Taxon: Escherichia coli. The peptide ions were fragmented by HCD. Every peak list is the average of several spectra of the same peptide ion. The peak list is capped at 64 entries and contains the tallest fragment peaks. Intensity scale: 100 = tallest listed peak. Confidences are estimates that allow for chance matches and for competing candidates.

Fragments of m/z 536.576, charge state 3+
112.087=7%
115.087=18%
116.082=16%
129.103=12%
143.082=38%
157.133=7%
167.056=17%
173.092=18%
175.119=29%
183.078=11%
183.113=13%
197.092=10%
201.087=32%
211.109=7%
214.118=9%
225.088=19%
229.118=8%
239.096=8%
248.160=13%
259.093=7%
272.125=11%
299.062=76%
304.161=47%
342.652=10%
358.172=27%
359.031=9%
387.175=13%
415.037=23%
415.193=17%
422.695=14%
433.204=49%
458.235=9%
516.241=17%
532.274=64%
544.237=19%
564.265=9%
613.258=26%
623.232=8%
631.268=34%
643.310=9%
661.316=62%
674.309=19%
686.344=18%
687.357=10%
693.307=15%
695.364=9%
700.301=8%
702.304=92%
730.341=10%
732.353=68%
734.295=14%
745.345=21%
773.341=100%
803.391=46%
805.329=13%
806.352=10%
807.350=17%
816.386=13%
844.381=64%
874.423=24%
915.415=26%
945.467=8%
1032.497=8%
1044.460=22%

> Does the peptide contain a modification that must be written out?
Yes (dioxidation on V11).

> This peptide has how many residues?
Residue count: 14.

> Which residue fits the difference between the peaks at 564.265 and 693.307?
Observed 129.042, residue mass 129.043, matched to glutamate (E).

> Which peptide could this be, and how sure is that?
REEESAAAAEV[+31.9898]EER, high, 99%

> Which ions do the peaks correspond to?
773.341 -> b7, 702.304 -> b6, 844.381 -> b8, 433.204 -> y3, 304.161 -> y2, 631.268 -> b5, 175.119 -> y1, 613.258 -> b5-H2O, 915.415 -> b9, 1044.460 -> b10, 745.345 -> a7, 674.309 -> a6, 544.237 -> b4, 415.193 -> b3, 516.241 -> a4, 693.307 -> y5, 422.695 -> b8^2+, 816.386 -> a8, 387.175 -> b7^2+, 272.125 -> int. AAE, 342.652 -> b6-H2O^2+, 564.265 -> y4, 214.118 -> int. AAA, 112.087 -> imm. R-NH3

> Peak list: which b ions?
b3, b4, b5, b6, b7, b8, b9 and b10.

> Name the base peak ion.
Ion b7 is the peak at m/z 773.341: the first 7 residues (REEESAA), charge 1+.

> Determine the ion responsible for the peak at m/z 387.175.
At m/z 387.175: b7^2+, corresponding to the first 7 residues (REEESAA), charge 2+.

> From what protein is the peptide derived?
DNA-binding protein H-NS (hns, P0ACF8), residues 41 to 54.